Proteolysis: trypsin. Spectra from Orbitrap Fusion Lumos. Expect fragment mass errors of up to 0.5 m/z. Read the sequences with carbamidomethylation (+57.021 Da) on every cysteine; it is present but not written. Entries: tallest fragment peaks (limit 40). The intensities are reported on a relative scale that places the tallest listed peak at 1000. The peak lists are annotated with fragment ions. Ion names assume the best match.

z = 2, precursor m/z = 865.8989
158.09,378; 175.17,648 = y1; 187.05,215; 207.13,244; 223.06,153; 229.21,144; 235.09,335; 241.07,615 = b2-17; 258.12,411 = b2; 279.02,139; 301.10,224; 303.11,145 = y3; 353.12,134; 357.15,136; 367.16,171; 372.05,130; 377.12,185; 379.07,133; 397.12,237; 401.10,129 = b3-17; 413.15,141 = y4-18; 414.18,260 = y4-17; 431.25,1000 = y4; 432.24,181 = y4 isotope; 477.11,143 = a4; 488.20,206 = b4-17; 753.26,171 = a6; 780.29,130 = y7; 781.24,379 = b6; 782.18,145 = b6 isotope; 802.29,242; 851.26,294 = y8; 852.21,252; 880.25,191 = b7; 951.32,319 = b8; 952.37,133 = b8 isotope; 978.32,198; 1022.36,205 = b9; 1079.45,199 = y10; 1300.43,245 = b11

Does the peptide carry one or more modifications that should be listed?
No, none to report.

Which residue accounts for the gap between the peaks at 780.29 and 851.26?
Taking the difference yields 70.97, in agreement with alanine (A), residue mass 71.04.

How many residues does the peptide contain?
Residue count: 15.

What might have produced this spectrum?
TRCSFEVAAYDQGAR (prob. 99%)

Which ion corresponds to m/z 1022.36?
The identity of the m/z 1022.36 peak is b9: the first 9 residues (TRCSFEVAA), charge 1+.